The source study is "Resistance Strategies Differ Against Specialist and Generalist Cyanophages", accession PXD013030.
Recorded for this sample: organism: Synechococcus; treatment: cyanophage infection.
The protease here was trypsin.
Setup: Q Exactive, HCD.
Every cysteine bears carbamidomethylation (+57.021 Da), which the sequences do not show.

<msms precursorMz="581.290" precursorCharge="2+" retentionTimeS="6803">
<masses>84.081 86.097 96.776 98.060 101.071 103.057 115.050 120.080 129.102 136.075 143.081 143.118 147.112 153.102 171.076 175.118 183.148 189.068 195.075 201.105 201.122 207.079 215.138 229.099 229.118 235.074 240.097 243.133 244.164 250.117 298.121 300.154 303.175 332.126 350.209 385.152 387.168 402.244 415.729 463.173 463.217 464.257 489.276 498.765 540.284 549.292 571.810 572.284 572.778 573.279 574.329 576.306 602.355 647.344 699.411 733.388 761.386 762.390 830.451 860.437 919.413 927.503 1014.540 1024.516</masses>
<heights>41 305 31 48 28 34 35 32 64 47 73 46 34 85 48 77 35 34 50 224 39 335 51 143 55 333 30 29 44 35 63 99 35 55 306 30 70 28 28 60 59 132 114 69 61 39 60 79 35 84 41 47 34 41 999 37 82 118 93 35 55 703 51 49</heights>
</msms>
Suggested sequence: M(+15.99)SPMPISVQR, 99%
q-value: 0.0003
Precursor neutral mass: 1160.565 Da
Fragment matches:
  175.12 y1 +R
  303.18 y2 +Q
  402.24 y3 +V
  489.28 y4 +S
  602.36 y5 +I
  699.41 y6 +P
  350.21 y6++
  830.45 y7 +M
  415.73 y7++
  927.50 y8 +P
  464.26 y8++
  1014.54 y9 +S
  235.07 b2 +M(+15.99)S
  332.13 b3 +P
  498.77 y9-H2O++
  171.08 b2-CH4SO
  207.08 a2
  549.29 prec-CH4SO++
  572.28 prec-H2O++
  572.78 prec-NH3++
  201.11 internal PM-CO
  201.12 internal IS
  229.10 internal PM
  86.10 imm. L/I
  101.07 imm. Q